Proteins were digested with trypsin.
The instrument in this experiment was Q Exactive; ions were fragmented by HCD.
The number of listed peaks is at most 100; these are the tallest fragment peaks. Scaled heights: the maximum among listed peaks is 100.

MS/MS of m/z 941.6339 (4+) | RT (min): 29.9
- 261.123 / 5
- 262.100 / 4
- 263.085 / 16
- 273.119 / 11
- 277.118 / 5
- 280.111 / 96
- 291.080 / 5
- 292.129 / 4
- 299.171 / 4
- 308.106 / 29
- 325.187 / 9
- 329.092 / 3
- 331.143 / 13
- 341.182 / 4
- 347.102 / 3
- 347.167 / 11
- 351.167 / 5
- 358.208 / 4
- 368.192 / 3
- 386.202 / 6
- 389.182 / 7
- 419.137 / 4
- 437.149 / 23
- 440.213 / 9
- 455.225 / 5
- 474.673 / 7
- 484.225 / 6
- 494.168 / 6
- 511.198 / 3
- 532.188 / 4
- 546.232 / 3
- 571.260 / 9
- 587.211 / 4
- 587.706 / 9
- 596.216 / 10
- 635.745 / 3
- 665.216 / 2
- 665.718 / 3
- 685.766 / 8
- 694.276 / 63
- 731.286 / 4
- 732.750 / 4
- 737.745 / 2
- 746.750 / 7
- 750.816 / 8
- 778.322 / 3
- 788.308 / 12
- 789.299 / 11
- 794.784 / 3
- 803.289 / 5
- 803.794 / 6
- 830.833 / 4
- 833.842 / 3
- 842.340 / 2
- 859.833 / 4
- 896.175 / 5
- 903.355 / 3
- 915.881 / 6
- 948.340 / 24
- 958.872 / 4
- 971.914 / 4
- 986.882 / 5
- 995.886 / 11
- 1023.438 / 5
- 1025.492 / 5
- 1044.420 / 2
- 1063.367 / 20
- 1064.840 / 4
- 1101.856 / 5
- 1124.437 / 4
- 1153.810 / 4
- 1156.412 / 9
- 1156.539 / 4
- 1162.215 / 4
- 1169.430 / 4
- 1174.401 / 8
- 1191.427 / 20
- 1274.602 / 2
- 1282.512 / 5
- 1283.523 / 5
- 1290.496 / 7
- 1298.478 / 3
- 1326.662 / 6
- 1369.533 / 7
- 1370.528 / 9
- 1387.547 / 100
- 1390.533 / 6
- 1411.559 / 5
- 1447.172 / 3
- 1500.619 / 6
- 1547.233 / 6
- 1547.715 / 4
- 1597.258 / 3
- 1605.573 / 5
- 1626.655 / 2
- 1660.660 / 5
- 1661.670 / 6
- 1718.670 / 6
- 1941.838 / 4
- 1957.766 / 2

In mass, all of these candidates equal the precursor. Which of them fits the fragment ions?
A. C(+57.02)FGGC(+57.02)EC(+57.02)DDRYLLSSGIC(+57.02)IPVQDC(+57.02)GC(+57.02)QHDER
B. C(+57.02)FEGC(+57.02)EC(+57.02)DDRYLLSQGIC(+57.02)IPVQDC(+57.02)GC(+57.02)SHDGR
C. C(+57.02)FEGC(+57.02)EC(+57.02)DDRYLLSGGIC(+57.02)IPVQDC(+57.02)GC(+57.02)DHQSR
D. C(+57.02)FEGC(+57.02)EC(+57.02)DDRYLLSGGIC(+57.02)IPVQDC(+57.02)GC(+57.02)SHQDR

Candidate B.

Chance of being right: 0.99
Labelled peaks: y12 (1387.547); a2 (280.111); y12^2+ (694.276); b2 (308.106); y8 (948.340); b3 (437.149); y10 (1191.427); y9 (1063.367); GIC(+57.02) internal (331.143); y7 (788.308); SQG internal (273.119); b16^2+ (995.886); y3 (347.167); y10^2+ (596.216); PVQD internal (440.213); y5 (571.260); y10-NH3^2+ (587.706); PVQ internal (325.187); y12-NH3 (1370.528); y12-NH3^2+ (685.766); y13^2+ (750.816); y10-NH3 (1174.401); b11^2+ (746.750); y11 (1290.496); y12-H2O (1369.533); y8^2+ (474.673); b13 (1718.670); y14 13C (1661.670); y4 (484.225); LSQG internal (386.202); b12^2+ 13C (803.794); y16^2+ (915.881); b4 (494.168); y13 (1500.619); b12^2+ (803.289); y14 (1660.660); y18^2+ (1023.438); FE internal (277.118); b16-H2O^2+ (986.882); b12 (1605.573); b13^2+ (859.833); y10-H2O^2+ (587.211); b3-H2O (419.137); y6 (731.286); b15-NH3^2+ (958.872); y9^2+ (532.188); y14^2+ (830.833); QGI internal (299.171); EGC(+57.02) internal (347.102); b12-NH3^2+ (794.784); b14^2+ (903.355); EGC(+57.02)-H2O internal (329.092); b10^2+ (665.216); b11-H2O^2+ (737.745); y27-H2O^2+ (1626.655)